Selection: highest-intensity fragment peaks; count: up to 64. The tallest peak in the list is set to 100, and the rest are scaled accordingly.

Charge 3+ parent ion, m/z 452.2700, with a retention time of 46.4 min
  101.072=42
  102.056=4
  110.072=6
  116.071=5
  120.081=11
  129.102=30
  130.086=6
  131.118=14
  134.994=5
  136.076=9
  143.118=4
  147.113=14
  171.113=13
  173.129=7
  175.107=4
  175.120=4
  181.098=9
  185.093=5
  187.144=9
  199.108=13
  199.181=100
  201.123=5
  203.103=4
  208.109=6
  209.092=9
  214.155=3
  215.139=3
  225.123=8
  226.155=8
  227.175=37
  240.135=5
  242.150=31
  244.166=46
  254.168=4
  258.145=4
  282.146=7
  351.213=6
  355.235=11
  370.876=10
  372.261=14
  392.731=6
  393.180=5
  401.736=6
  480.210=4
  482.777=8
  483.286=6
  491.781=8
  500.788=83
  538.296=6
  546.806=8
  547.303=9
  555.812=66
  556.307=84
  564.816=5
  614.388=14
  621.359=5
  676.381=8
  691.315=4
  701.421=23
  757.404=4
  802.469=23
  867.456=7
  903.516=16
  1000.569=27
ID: ILQPTTSLEKPK (99%)
PTMs: none
Monoisotopic mass: 1353.7868 Da
Bond coverage: 10 of 11
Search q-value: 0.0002
Stretches of unproven order: L8-E9
Ion assignments: 199.181 a2; 556.307 y10-NH3++; 500.788 y9++; 555.812 y10-H2O++; 244.166 y2; 101.072 Q immonium; 227.175 b2; 242.150 y4-H2O++; 129.102 y1-H2O; 1000.569 y9; 701.421 y6; 802.469 y7; 903.516 y8; 147.113 y1; 614.388 y5; 372.261 y3; 171.113 int. PT-CO; 199.108 int. PT; 355.235 b3; 181.098 int. PT-H2O; 491.781 y9-H2O++; 226.155 y2-H2O; 173.129 int. SL-CO; 351.213 y6++; 401.736 y7++; 130.086 y1-NH3; 392.731 y7-H2O++; 201.123 int. SL; 185.093 int. TT-H2O; 240.135 int. EK-H2O; 564.816 y10++; 621.359 y11++; 203.103 int. TT; 102.056 E immonium; 258.145 int. EK; 175.107 int. TT-CO

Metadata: The study covers Caenorhabditis briggsae and Pristionchus pacificus. Sample details: material: whole animals (gravid adults); genotype: wild type; treatment: IgG control (rabbit IgG); time: adult; extract: immunoprecipitation. The digestion used trypsin. Instrument: Q Exactive Plus; fragmentation: HCD.